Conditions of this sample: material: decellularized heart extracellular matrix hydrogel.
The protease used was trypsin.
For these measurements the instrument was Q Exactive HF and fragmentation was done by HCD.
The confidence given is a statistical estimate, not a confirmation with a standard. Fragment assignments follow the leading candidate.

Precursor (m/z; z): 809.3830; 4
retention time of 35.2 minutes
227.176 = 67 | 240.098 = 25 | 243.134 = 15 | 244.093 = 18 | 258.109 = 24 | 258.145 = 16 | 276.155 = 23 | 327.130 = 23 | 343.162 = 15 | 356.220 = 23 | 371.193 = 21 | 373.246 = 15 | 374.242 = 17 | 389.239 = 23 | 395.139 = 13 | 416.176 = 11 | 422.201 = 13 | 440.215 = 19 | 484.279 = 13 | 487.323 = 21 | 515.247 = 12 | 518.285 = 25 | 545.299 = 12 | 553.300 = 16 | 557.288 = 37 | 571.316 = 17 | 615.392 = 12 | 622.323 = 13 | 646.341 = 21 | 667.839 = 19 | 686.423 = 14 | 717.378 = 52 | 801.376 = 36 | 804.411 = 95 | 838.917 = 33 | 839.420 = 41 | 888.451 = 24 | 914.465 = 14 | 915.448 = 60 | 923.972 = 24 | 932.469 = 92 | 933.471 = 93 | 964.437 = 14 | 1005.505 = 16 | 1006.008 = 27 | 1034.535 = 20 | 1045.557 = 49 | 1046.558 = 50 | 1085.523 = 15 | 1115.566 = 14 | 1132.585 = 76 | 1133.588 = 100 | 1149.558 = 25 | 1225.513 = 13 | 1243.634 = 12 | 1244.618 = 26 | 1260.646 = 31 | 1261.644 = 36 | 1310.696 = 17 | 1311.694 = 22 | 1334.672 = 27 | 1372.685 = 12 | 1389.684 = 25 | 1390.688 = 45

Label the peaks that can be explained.
374.242 [y3] | 487.323 [y4] | 615.392 [y5] | 686.423 [y6] | 1034.535 [y9] | 1149.558 [y10] | 1334.672 [y12] | 667.839 [y12^2] | 717.378 [y13^2] | 838.917 [y15^2] | 888.451 [y16^2] | 923.972 [y17^2] | 1005.505 [y18^2] | 1085.523 [y19^2] | 515.247 [b5] | 801.376 [b8] | 964.437 [b9] | 1225.513 [b11] | 1260.646 [y11-NH3] | 915.448 [y17-NH3^2] | 343.162 [VNE internal] | 395.139 [C[+57.0215]YA internal] | 416.176 [DKGD internal] | 839.420 [y15^2 M+1] | 1006.008 [y18^2 M+1] | 1261.644 [y11-NH3 M+1]

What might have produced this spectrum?
1. VDKGDTGQYTC[+57.0215]YAVNEVGKDSC[+57.0215]TAQLNIK - confident

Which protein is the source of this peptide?
Titin (A0A480SN35), residues 3682 to 3710; number of other genes with the same peptide: 4.